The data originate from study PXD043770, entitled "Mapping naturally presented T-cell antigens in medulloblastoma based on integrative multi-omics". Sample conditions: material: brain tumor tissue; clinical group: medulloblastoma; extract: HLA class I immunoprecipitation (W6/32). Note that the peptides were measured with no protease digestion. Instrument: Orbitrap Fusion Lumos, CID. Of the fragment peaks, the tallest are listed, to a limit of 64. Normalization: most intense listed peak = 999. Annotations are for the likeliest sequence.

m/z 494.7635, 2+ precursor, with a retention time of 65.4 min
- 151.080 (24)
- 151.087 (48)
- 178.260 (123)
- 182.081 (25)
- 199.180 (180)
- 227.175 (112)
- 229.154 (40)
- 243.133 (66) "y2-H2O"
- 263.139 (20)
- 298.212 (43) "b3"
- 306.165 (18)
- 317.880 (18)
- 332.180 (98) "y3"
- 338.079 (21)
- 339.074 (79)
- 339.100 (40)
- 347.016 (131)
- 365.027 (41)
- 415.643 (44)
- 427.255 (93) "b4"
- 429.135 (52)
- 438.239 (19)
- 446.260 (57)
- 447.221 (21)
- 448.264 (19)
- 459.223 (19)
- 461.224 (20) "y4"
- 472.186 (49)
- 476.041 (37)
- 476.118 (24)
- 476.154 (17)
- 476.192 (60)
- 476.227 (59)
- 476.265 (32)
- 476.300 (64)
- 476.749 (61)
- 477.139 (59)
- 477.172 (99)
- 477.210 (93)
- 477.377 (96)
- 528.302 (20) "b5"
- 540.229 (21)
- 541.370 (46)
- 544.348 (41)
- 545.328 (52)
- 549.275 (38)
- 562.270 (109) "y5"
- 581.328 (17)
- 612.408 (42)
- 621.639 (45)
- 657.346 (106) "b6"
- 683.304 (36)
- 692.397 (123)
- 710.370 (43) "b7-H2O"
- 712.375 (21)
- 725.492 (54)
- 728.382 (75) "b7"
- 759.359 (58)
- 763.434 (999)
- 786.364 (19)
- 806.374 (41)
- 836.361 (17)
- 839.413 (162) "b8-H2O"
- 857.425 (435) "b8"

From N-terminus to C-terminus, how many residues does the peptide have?
It has 9 residues.

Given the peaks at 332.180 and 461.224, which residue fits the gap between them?
The difference is 129.044, which corresponds to glutamate (E), residue mass 129.043.

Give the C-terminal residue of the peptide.
Leucine or isoleucine, L/I.

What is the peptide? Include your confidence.
1. LAIETEAEL 0.98

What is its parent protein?
Major vault protein (MVP, Q14764), residues 751 to 759.

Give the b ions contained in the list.
b3, b4, b5, b6, b7 and b8.

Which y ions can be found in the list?
y3, y4 and y5.